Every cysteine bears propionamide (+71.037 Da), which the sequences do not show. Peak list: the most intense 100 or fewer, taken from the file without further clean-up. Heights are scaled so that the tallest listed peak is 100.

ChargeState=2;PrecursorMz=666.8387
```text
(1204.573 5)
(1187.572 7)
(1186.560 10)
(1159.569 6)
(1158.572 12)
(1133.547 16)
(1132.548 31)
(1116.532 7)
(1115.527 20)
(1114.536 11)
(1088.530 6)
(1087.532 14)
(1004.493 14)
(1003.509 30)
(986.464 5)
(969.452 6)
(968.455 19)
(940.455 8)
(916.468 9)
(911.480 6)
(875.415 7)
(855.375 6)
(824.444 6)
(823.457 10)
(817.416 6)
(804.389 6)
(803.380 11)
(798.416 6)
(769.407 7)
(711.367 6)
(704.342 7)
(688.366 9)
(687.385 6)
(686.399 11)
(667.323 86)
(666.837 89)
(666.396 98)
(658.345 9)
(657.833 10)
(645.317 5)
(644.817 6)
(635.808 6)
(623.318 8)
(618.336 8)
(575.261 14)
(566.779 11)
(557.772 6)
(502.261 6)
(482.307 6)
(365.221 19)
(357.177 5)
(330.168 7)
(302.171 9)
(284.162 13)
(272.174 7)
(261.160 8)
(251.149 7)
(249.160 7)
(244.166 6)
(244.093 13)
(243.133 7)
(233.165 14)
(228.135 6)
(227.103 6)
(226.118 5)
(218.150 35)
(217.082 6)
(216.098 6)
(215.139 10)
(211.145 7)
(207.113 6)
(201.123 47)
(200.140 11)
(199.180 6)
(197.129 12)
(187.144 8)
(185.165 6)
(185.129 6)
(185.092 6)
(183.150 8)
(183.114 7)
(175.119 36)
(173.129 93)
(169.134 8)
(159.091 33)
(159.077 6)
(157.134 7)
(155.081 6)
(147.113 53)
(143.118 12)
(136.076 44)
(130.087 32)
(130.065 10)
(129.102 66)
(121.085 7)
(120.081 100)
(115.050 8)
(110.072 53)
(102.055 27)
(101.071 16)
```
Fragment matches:
y1 147.11
y2 218.15
y3 365.22
y7 803.38
y8 916.47
y9 1003.51
y9++ 502.26
y10 1132.55
y10++ 566.78
y11++ 623.32
b2 201.12
b3 330.17
b8 855.38
b9 968.46
b10 1115.53
b11 1186.56
y1-H2O 129.10
y1-NH3 130.09
y2-H2O 200.14
y10-H2O 1114.54
y10-H2O++ 557.77
b2-H2O 183.11
a2 173.13
a3 302.17
a9 940.46
a10 1087.53
a11 1158.57
prec-H2O++ 657.83
prec++ 666.84
internal-LE-CO 215.14
internal-ES 217.08
internal-LF-CO 233.17
internal-LE 243.13
internal-LF 261.16
imm(E) 102.06
imm(F) 120.08
imm(F) iso1 121.09
y7 iso1 804.39
b9 iso1 969.45
a10 iso1 1088.53
b10 iso1 1116.53
y10 iso1 1133.55
a11 iso1 1159.57
b11 iso1 1187.57
Match: SLESLDTSLFAK + a sodium ion in place of a proton (+21.982 Da) (site open), probability 90%
Source protein: Splicing factor 3A subunit 3 (SF3A3, Q12874) | Measured neutral mass: 1331.663 Da

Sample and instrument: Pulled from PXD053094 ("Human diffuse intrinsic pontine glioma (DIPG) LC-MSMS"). organism=Homo sapiens. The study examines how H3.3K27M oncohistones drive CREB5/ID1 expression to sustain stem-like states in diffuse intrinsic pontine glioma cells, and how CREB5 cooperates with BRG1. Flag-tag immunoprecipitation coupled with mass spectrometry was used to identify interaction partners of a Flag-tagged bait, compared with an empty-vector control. Recorded for this sample: material: anti-Flag immunoprecipitate from whole-cell lysate; extract: Flag affinity pull-down, SDS-PAGE gel bands. Digestion enzyme: trypsin. Spectra were recorded on Q Exactive HF using HCD fragmentation.